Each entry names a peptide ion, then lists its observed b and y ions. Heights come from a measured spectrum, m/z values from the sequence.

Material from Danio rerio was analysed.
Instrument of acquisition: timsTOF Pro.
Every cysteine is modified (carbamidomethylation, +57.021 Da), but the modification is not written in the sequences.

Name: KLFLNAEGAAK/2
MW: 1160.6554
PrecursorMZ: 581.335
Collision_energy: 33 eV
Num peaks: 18
218.150 17 y2
242.186 19 b2
289.187 17 y3
346.208 67 y4
389.255 28 b3
475.251 19 y5
502.339 16 b4
546.288 38 y6
616.382 19 b5
660.331 72 y7
687.419 14 b6
773.415 51 y8
816.461 7 b7
873.483 25 b8
920.484 100 y9
944.520 11 b9
1015.557 7 b10
1033.568 22 y10

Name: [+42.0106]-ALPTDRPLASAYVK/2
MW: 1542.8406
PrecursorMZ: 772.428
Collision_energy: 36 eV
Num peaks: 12
246.181 19 y2
324.192 12 b3
409.245 23 y3
425.239 12 b4
480.282 25 y4
567.314 3 y5
638.351 23 y6
751.435 100 y7
848.488 16 y8
1004.589 3 y9
1119.616 3 y10
1317.716 8 y12

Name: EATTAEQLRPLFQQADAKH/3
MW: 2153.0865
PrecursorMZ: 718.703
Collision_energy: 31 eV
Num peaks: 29
302.135 14 b3
355.209 36 y3
399.199 28 y7(2+)
403.182 25 b4
470.236 24 y4
472.733 36 y8(2+)
474.219 35 b5
500.757 17 b9(2+)
529.275 33 y9(2+)
541.273 34 y5
577.801 77 y10(2+)
603.262 12 b6
655.852 32 y11(2+)
669.331 56 y6
712.394 36 y12(2+)
776.423 21 y13(2+)
797.390 22 y7
840.944 61 y14(2+)
842.936 48 b15(2+)
844.405 15 b8
876.463 65 y15(2+)
926.987 100 y16(2+)
935.968 17 b17(2+)
944.458 33 y8
977.511 58 y17(2+)
1000.506 13 b9
1013.029 20 y18(2+)
1154.595 7 y10
1357.711 8 b12

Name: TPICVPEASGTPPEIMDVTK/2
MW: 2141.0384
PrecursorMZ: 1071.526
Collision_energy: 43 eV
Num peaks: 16
248.160 65 y2
312.192 73 b3
347.229 25 y3
462.256 11 y4
472.222 27 b4
571.291 100 b5
593.296 29 y5
668.344 40 b6
706.380 51 y6
797.386 34 b7
868.423 11 b8
932.476 34 y8
1029.529 26 y9
1113.525 40 b11
1187.598 32 y11
1345.667 49 y13

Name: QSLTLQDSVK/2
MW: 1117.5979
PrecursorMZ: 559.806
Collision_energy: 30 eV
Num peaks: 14
216.098 26 b2
329.182 12 b3
333.213 29 y3
430.230 28 b4
448.240 58 y4
543.314 16 b5
576.299 87 y5
671.372 12 b6
689.383 100 y6
786.399 4 b7
790.430 62 y7
903.515 48 y8
972.500 9 b9
990.547 10 y9

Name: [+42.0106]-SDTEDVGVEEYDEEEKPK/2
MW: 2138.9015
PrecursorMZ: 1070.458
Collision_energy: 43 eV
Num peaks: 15
245.077 54 b2
346.124 77 b3
372.261 77 y3
475.167 49 b4
501.303 33 y4
590.194 95 b5
630.346 42 y5
689.262 32 b6
746.284 39 b7
845.352 32 b8
874.415 100 y7
1037.479 40 y8
1266.501 19 b11
1295.564 35 y10
1451.654 89 y12

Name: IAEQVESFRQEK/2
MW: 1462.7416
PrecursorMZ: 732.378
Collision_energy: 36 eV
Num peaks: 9
442.230 49 b4
541.298 89 b5
560.315 38 y4
707.383 92 y5
757.373 25 b7
794.416 21 y6
923.458 100 y7
1022.527 21 y8
1188.601 38 b10

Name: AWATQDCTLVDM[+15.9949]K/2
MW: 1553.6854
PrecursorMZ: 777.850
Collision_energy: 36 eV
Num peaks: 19
258.124 79 b2
294.148 100 y2
329.161 30 b3
409.175 32 y3
430.208 42 b4
508.244 61 y4
558.267 8 b5
621.328 6 y5
673.294 6 b6
722.375 27 y6
833.325 7 b7
882.406 40 y7
934.372 27 b8
997.433 18 y8
1047.456 15 b9
1125.491 19 y9
1146.525 6 b10
1226.539 18 y10
1297.576 32 y11

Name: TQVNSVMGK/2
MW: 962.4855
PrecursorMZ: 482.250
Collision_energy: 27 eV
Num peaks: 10
230.114 100 b2
329.182 52 b3
335.175 70 y3
434.243 98 y4
443.225 72 b4
521.275 60 y5
530.257 46 b5
635.318 88 y6
734.387 29 y7
862.445 23 y8

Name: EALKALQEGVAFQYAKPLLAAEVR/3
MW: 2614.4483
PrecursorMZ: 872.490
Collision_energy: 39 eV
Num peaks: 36
274.187 26 y2
314.171 34 b3
403.230 9 y3
434.766 50 y8(2+)
442.266 45 b4
470.759 60 b9(2+)
474.267 25 y4
498.814 52 y9(2+)
513.303 71 b5
520.293 47 b10(2+)
534.332 60 y10(2+)
545.304 48 y5
555.811 100 b11(2+)
615.864 47 y11(2+)
626.387 18 b6
658.388 44 y6
679.893 37 y12(2+)
693.375 32 b13(2+)
753.427 61 y13(2+)
754.446 59 b7
771.472 44 y7
774.906 56 b14(2+)
788.946 28 y14(2+)
810.425 25 b15(2+)
866.991 22 y16(2+)
868.525 24 y8
874.473 35 b16(2+)
883.488 23 b8
931.512 30 y17(2+)
940.510 44 b9
995.541 40 y18(2+)
1036.083 57 b19(2+)
1052.083 23 y19(2+)
1067.657 71 y10
1087.602 40 y20(2+)
1110.615 32 b11

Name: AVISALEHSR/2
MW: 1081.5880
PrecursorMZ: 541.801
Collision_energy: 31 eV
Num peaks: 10
284.197 18 b3
371.229 8 b4
399.210 43 y3
442.266 31 b5
528.253 42 y4
641.337 26 y5
684.393 6 b7
712.374 49 y6
799.406 100 y7
912.490 43 y8